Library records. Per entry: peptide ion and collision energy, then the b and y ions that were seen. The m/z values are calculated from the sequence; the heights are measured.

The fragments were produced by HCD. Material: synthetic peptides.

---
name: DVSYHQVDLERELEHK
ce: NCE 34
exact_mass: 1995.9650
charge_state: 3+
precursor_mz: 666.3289
moz: [766.894, 215.103, 284.172, 891.942, 147.113, 302.135, 698.365, 527.288, 857.408, 634.336, 730.315, 1267.664, 848.426, 736.344, 602.257, 1168.596, 1053.569, 944.411, 925.937, 1395.723, 792.886, 526.298, 811.442, 413.214, 655.341, 671.823, 829.384, 584.801, 940.485]
y: [10000, 8599, 7998, 6802, 6499, 5698, 5498, 4600, 4600, 3201, 3101, 2900, 2800, 2200, 2000, 1801, 1700, 1500, 1200, 1200, 1000, 900, 900, 800, 800, 800, 700, 600, 500]
annotation: ["y12++", "b2", "y2", "y14++", "y1", "b3", "y11++", "y8++", "b14++", "y10++", "b6", "y10", "y13++", "b12++", "b5", "y9", "y8", "b8", "b15++", "y11", "b13++", "y4", "y6", "y3", "y5", "b11++", "b7", "y9++", "y7"]

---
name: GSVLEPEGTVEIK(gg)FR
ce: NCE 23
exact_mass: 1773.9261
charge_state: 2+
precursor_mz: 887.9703
moz: [1289.685, 645.346, 486.256, 357.213, 709.867, 1418.727, 766.409, 1063.589, 244.129, 806.452, 564.325, 905.520, 677.409, 870.420, 1006.568, 1211.615, 322.187, 712.351, 815.944, 1192.632, 175.119, 583.309, 769.373, 969.489, 1098.531, 1453.753, 1531.812]
y: [10000, 4399, 2800, 1100, 1100, 1000, 900, 700, 500, 500, 400, 400, 300, 300, 300, 300, 200, 200, 200, 200, 100, 100, 100, 100, 100, 100, 100]
annotation: ["y10", "y10++", "b5", "b4", "y11++", "y11", "y12++", "y8", "b3", "y5", "y3", "y6", "y4", "b9", "y7", "b12", "y2", "b7", "y13++", "y9", "y1", "b6", "b8", "b10", "b11", "b13", "y12"]

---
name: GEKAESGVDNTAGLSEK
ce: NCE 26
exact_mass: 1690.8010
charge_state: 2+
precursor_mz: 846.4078
moz: [753.376, 1177.570, 1377.649, 1306.612, 1090.537, 515.246, 386.203, 934.448, 363.187, 819.421, 533.293, 602.278, 873.395, 1329.628, 758.368, 604.330, 1033.516, 1159.523, 315.166, 147.113, 705.378, 276.155, 659.299, 476.271, 1545.703, 817.897, 1216.544, 1088.485, 1416.660, 187.071, 987.438, 773.355, 608.776, 1505.744]
y: [10000, 9902, 8398, 7402, 6099, 5400, 5298, 5098, 4299, 3701, 3000, 2500, 2400, 2400, 2200, 2000, 1899, 1500, 1400, 1100, 1100, 900, 900, 800, 800, 700, 700, 500, 500, 400, 400, 300, 200, 200]
annotation: ["y15++", "y12", "y14", "y13", "y11", "b5", "b4", "y9", "y3", "y8", "y5", "b6", "b9", "b14", "b8", "y6", "y10", "b12", "b3", "y1", "y7", "y2", "b7", "y4", "b16", "y16++", "b13", "b11", "b15", "b2", "b10", "b16++", "b13++", "y15"]

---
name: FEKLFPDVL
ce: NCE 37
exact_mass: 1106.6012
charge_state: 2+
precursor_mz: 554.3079
moz: [132.102, 665.366, 518.297, 877.445, 277.118, 231.170, 405.213, 443.250]
y: [10000, 9800, 9302, 3999, 3201, 2200, 2000, 1400]
annotation: ["y1", "b5", "b4", "b7", "b2", "y2", "b3", "y4"]

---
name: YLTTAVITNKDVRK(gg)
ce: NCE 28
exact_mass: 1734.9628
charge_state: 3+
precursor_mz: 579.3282
moz: [730.415, 679.891, 786.957, 277.155, 629.367, 974.538, 593.849, 516.325, 544.315, 1087.622, 631.352, 873.490, 378.202, 487.773, 759.447]
y: [10000, 1700, 1500, 1400, 1300, 900, 800, 700, 600, 600, 400, 300, 200, 200, 200]
annotation: ["y12++", "y11++", "y13++", "b2", "y10++", "y7", "y9++", "y3", "y8++", "y8", "y4", "y6", "b3", "y7++", "y5"]